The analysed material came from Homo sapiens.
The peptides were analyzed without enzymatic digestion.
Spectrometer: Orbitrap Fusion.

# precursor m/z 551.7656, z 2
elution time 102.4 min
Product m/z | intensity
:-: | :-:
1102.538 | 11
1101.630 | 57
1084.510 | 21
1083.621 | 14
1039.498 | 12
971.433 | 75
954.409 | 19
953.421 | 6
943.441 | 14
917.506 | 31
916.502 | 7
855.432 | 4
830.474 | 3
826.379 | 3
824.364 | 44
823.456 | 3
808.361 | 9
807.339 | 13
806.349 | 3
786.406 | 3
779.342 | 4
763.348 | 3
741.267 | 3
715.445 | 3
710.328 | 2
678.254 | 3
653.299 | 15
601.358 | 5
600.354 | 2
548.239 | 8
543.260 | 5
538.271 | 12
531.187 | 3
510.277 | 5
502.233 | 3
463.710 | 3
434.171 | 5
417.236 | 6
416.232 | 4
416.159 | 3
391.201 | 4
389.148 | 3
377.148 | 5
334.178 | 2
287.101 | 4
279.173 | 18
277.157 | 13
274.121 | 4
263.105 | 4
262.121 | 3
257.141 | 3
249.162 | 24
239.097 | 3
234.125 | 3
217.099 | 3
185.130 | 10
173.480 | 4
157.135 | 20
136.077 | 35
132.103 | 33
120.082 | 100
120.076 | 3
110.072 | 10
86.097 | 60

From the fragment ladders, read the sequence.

The precursor at m/z 551.7656, charge 2+, has a neutral mass of 1101.517 Da.

y ladder from the C-terminus, baseline water + proton = 19.018:
y1 132.103: +113.085 = L/I
y2 279.173: +147.070 = F
y 826.379: +547.206 = a stretch of undetermined residues
Taking the last y ion from MH+ leaves 276.14 = a gap consistent with L/I + Y

We read the b series from the N-terminus, starting from a proton (1.007):
b2 277.157: +276.150 = a gap consistent with L/I + Y
b3 334.178: +57.021 = G
b4 391.201: +57.023 = G
b5 538.271: +147.070 = F
b6 653.299: +115.028 = D
b7 710.328: +57.029 = G
b8 824.364: +114.036 = N
b9 971.433: +147.069 = F
Remainder from the last b ion to MH+ minus water: 113.08 = L/I

The steps fix [276.150 Da]GGFDGNFL, where a mass stands for residues that they leave open. Each L may be isoleucine.

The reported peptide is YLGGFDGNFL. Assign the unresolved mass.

- YL: calculated 276.147, observed 276.150
Peptide mass: 1101.513 Da (calculated).

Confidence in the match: 0.99
Annotated peaks: 86.097 immonium L/I | 120.082 immonium F | 132.103 y1+ | 136.077 immonium Y | 234.125 internal NF-CO | 249.162 a2+ | 262.121 internal NF | 263.105 internal FD | 277.157 b2+ | 279.173 y2+ | 287.101 internal DGN | 334.178 b3+ | 377.148 internal GGFD | 391.201 b4+ | 434.171 internal FDGN | 510.277 a5+ | 538.271 b5+ | 543.260 p-NH3++ | 548.239 y5-NH3+ | 653.299 b6+ | 710.328 b7+ | 806.349 b8-H2O+ | 807.339 b8-NH3+ | 824.364 b8+ | 826.379 y8+ | 943.441 a9+ | 953.421 b9-H2O+ | 954.409 b9-NH3+ | 971.433 b9+